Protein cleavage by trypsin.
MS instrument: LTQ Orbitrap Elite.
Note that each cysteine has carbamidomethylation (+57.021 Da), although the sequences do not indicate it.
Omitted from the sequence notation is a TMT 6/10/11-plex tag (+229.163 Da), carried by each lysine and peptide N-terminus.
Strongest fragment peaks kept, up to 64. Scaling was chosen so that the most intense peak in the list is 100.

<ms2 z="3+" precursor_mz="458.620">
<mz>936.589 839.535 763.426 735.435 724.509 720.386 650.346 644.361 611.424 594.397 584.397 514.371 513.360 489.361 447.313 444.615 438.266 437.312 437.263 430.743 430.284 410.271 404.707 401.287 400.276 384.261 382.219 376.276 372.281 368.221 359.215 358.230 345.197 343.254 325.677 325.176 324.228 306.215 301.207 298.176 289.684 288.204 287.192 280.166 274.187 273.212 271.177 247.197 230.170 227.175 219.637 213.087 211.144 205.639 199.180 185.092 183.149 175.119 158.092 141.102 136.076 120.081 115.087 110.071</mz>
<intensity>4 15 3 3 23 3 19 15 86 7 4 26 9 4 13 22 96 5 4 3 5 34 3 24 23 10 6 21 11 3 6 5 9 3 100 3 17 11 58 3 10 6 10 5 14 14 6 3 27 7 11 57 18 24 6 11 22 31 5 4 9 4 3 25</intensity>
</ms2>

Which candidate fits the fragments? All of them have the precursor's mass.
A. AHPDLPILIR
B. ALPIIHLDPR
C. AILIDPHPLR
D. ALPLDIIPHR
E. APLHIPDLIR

Answer: A
Count of matched b and y ions: 17 for A, 2 for B, 3 for C, 2 for D and 4 for E.

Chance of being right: 0.99
Peak annotations:
110.071	imm. H
158.092	y1-NH3
175.119	y1
183.149	internal-LP-CO
185.092	internal-PD-CO
199.180	internal-IL-CO
211.144	internal-LP
213.087	internal-PD
219.637	b2++
227.175	internal-IL
230.170	whole tag
271.177	y2-NH3
273.212	a1
288.204	y2
301.207	b1
306.215	y5++
324.228	internal-LPI
325.677	b4++
382.219	b5++
384.261	y3-NH3
401.287	y3
410.271	a2
430.743	b6++
437.312	internal-LPIL
438.266	b2
514.371	y4
594.397	y5-NH3
611.424	y5
650.346	b4
724.509	y6
735.435	a5
763.426	b5
839.535	y7
936.589	y8